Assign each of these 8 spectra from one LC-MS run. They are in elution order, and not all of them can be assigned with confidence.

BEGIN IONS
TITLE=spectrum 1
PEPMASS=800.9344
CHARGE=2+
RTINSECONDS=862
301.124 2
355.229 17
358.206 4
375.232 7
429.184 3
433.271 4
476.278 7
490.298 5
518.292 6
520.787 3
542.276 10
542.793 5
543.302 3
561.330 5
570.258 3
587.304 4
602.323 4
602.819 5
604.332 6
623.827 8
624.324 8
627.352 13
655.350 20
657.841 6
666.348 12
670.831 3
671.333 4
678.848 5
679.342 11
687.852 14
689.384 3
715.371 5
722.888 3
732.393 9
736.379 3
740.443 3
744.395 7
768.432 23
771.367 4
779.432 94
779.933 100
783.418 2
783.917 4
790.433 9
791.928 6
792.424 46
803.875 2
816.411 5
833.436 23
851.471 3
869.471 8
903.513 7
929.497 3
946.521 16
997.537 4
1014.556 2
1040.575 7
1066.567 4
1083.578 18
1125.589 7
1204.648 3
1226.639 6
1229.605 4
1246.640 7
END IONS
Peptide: LIQYHLTQQTK[Carbamyl]GK
How sure: good
Explained intensity: 52%
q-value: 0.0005
What each peak is:
- internal YH, 301.124
- b3+, 355.229
- y3-NH3+, 358.206
- y3+, 375.232
- internal QYH, 429.184
- y4+, 476.278
- a4+, 490.298
- b4+, 518.292
- y5-NH3+, 587.304
- y5+, 604.332
- y10++, 623.827
- y10++ iso1, 624.324
- a5+, 627.352
- b5+, 655.350
- y11-H2O++, 678.848
- y11-NH3++, 679.342
- y11++, 687.852
- y6-NH3+, 715.371
- y6+, 732.393
- y12++, 744.395
- b6+, 768.432
- p-H2O++, 791.928
- p-NH3++, 792.424
- y7-NH3+, 816.411
- y7+, 833.436
- b7-H2O+, 851.471
- b7+, 869.471
- y8-NH3+, 929.497
- y8+, 946.521
- b8+, 997.537
- y9+, 1083.578
- b9+, 1125.589
- b10+, 1226.639
- y10-NH3+, 1229.605
- y10+, 1246.640

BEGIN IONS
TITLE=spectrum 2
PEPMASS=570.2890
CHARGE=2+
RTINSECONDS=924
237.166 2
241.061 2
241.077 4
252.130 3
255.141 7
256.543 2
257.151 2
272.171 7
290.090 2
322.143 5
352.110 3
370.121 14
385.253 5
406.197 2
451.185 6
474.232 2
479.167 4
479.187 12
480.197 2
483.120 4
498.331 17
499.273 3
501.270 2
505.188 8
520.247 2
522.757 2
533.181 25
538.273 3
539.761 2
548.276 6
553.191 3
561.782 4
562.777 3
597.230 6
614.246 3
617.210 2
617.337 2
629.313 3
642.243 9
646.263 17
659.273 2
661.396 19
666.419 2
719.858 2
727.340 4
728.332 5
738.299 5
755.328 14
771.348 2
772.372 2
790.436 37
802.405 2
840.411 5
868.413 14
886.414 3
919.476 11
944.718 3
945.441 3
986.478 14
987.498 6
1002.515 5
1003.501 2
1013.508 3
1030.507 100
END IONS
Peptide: HT[Dehydrated]EEYLLPR
How sure: good
Explained intensity: 38%
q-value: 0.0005
What each peak is:
- y2-NH3+, 255.141
- y2+, 272.171
- a3+, 322.143
- y3+, 385.253
- b8-H2O++, 474.232
- b4+, 479.187
- y4+, 498.331
- internal T[Dehydrated]EEY, 505.188
- p-NH3++, 561.782
- b5+, 642.243
- y5+, 661.396
- b6+, 755.328
- y6+, 790.436
- a7+, 840.411
- b7+, 868.413
- y7+, 919.476
- y8+, 1002.515

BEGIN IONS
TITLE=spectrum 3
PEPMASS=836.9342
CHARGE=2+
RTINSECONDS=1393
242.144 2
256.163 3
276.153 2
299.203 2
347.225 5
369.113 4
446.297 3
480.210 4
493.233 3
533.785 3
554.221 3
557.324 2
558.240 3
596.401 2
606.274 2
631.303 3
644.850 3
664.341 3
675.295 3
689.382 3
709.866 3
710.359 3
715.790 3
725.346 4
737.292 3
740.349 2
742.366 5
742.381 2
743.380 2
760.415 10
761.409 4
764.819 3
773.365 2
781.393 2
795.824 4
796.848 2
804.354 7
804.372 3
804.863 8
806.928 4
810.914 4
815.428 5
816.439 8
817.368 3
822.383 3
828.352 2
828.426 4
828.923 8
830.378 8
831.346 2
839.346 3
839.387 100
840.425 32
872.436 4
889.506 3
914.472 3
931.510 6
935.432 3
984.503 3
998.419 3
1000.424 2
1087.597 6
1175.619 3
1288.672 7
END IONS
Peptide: ALAENSGVK[Carbamyl]ANEVISK
How sure: good
Explained intensity: 19%
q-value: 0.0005
What each peak is:
- b3+, 256.163
- y3+, 347.225
- y4+, 446.297
- y5-H2O+, 557.324
- y12++, 644.850
- y6+, 689.382
- b8-NH3+, 725.346
- b8+, 742.366
- y7-NH3+, 743.380
- y7+, 760.415
- p-NH3++, 828.426
- y8-NH3+, 914.472
- y8+, 931.510
- b10+, 984.503
- y10+, 1087.597
- y12+, 1288.672

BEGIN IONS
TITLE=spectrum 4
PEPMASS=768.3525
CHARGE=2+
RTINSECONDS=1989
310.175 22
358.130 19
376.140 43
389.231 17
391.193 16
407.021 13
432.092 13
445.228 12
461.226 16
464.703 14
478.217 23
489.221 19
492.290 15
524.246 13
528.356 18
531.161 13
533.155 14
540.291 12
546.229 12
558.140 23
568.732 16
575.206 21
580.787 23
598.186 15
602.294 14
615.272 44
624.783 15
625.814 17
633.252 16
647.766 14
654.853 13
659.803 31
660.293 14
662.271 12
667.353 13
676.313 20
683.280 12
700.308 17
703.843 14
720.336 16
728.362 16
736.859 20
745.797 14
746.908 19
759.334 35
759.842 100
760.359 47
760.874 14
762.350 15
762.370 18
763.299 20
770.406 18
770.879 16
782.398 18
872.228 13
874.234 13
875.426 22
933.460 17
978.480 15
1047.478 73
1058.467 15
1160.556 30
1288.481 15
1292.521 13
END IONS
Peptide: SSSNIGDFLHSTDR
How sure: fair
What each peak is:
- b4-H2O+, 358.130
- b4+, 376.140
- y3+, 391.193
- y4+, 478.217
- b5+, 489.221
- y9++, 524.246
- y10++, 580.787
- b12-NH3++, 615.272
- y6+, 728.362
- p-H2O++, 759.334
- p-NH3++, 759.842
- y7+, 875.426
- y9+, 1047.478
- b10+, 1058.467
- y10+, 1160.556

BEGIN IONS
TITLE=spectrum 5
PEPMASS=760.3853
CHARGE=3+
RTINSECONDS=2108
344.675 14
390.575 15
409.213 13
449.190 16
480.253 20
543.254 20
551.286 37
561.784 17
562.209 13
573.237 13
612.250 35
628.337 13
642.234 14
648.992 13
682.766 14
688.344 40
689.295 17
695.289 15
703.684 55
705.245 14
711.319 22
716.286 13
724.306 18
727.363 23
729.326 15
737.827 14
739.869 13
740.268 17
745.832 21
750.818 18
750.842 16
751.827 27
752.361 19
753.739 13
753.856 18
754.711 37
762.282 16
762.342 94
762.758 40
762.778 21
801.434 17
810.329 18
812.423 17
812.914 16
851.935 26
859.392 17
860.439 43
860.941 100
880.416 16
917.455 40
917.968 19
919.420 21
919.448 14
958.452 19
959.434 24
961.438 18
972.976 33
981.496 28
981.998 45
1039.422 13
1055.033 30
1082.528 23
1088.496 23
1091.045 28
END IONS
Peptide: VAFQNPQTHVIENLHAAAYR
How sure: firm
Explained intensity: 36%
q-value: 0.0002
What each peak is:
- y6++, 344.675
- y3+, 409.213
- y4+, 480.253
- b5-NH3+, 543.254
- y5+, 551.286
- b10++, 561.784
- y6+, 688.344
- y18+++, 703.684
- y19+++, 727.363
- b13++, 739.869
- p-NH3+++, 754.711
- y7+, 801.434
- y15-NH3++, 851.935
- y15++, 860.439
- y16++, 917.455
- y17-NH3++, 972.976
- y17++, 981.496
- y17++ iso1, 981.998
- y18++, 1055.033

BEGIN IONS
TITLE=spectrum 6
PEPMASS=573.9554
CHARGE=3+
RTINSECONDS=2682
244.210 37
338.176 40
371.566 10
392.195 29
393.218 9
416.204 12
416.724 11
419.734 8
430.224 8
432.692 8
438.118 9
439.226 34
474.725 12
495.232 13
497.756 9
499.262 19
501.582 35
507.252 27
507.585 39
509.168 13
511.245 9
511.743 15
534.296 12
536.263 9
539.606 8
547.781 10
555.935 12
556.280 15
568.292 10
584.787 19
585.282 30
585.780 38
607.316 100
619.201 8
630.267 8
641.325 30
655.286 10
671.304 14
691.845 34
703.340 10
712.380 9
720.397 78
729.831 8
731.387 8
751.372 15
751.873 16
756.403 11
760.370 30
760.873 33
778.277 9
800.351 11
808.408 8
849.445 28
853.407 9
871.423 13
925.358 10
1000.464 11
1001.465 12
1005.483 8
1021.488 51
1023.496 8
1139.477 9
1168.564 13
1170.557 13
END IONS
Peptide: unassigned

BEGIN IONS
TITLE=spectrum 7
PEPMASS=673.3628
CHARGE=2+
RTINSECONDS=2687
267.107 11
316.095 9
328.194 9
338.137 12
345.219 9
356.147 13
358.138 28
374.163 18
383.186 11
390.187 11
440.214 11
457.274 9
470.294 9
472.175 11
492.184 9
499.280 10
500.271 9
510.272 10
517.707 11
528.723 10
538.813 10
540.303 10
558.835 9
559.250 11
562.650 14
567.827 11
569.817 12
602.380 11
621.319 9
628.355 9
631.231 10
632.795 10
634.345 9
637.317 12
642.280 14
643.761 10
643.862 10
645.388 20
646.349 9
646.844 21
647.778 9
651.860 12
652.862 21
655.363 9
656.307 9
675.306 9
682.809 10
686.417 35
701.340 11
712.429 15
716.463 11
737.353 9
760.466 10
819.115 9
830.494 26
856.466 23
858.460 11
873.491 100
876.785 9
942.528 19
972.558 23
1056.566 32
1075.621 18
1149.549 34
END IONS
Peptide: GNTTVDIK[Carbamyl]DLVK
How sure: speculative
Could also be: GNTTVDIKDLVK[Carbamyl] [speculative]
These differ only in where the modification sits.
What each peak is under the best match:
- b4-H2O+, 356.147
- b4+, 374.163
- internal VDIK[Carbamyl], 499.280
- y5-NH3+, 628.355
- y5+, 645.388
- b7+, 701.340
- y7-NH3+, 856.466
- y7+, 873.491
- y8+, 972.558
- y9-NH3+, 1056.566

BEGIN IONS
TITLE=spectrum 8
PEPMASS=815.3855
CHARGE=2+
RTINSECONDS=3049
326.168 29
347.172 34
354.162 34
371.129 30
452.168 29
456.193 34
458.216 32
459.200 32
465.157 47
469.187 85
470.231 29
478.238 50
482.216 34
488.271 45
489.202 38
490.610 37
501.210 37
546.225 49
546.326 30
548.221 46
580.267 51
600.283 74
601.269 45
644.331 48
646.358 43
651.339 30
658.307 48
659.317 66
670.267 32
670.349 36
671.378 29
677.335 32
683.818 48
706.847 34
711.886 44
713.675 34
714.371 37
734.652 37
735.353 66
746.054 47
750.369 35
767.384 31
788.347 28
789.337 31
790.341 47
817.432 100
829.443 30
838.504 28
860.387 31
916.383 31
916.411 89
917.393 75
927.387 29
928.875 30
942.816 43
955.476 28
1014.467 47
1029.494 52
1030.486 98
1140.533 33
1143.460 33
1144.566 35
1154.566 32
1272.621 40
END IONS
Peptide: none found

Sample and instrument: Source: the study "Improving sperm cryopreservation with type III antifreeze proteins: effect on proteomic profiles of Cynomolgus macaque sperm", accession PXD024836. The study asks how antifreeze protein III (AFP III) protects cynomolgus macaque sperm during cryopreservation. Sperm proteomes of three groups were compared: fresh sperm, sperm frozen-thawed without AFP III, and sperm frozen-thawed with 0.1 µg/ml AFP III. Recorded for this sample: organism: Macaca fascicularis; material: sperm. Proteolysis was carried out with trypsin. Note that the instrument was timsTOF Pro.